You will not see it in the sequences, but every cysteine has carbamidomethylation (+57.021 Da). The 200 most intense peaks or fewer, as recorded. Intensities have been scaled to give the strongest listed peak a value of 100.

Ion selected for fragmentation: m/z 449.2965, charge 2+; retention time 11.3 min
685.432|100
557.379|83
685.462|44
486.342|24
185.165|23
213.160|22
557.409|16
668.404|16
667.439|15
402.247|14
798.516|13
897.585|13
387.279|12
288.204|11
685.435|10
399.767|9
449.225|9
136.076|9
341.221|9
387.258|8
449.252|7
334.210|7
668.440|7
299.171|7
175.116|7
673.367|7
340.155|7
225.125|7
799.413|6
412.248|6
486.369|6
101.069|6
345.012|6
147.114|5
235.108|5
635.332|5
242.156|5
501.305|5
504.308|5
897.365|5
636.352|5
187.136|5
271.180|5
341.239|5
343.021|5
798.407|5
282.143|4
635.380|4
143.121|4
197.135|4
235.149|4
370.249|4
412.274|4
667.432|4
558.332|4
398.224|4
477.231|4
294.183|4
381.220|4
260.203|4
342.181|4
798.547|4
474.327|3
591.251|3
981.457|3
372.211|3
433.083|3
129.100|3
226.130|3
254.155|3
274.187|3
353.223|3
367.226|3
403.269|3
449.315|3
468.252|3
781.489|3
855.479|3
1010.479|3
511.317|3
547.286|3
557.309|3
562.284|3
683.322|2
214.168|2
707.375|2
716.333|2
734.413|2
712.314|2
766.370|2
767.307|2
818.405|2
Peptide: VLQAVVIR - 0.99
PTMs: none | Explained intensity: 36% | Bonds covered: 7 of 7 | Protein match: Large ribosomal subunit protein uL14 (A0A0K0ECD3) | Location: 76-83 | Species: Strongyloides stercoralis | Neutral mass: 896.578 Da | Order not shown by the fragments: none
Interpreted peaks: 175.116: y1 | 288.204: y2 | 486.342: y4 | 557.379: y5 | 685.435: y6 | 798.516: y7 | 399.767: y7^2+ | 213.160: b2 | 341.221: b3 | 412.248: b4 | 511.317: b5 | 271.180: y2-NH3 | 370.249: y3-NH3 | 668.404: y6-NH3 | 781.489: y7-NH3 | 185.165: a2 | 897.585: precursor | 299.171: QAV internal

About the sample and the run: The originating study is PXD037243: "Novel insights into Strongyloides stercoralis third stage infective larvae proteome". Sample species: Strongyloides stercoralis. Recorded for this sample: material: infective third-stage larvae (iL3); time: 3 days agar plate culture; extract: RapiGest SF in TEAB lysate, tryptic digest. Proteins were proteolysed with trypsin. Spectra were acquired on TripleTOF 5600.